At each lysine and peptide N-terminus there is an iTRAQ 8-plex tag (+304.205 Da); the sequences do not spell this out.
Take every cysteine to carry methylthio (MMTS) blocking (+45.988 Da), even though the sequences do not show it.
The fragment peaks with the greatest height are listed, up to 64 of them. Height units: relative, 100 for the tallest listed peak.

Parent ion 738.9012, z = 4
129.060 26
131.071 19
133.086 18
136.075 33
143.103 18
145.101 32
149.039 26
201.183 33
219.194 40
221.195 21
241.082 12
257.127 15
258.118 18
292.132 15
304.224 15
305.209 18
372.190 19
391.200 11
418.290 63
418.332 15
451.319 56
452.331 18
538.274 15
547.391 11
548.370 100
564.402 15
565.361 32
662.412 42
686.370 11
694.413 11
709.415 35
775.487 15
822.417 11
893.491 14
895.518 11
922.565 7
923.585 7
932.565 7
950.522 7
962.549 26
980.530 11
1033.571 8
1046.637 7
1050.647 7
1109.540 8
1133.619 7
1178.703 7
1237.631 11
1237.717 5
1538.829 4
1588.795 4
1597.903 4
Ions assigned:
y1 +K 451.319
y2 +P 548.370
y3 +N 662.412
y4 +I 775.487
y5 +F 922.565
b1 +I 418.290
b2 +F 565.361
b4 +SG 709.415
b6 +PS 893.491
b7 +S 980.530
b9 +EQ 1237.631
imm(Y) 136.075
intact tag 305.209
Matches: {"IFSGPSSEQFGYAVQQFINPK": 0.99}
Mods: only the fixed ones | Chemical formula: C123[13C]14H206N32[15N]2O38 | Bonds covered: 11 of 20 | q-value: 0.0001 | From protein: Integrin alpha-2 (ITGA2, P17301) | Position in protein: 39-59 | Taxon: Homo sapiens | Neutral mass: 2951.576 Da

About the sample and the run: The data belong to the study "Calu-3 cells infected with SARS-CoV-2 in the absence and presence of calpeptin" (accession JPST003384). The sample was taken from Homo sapiens. Digestion was done with trypsin. Run on TripleTOF 5600.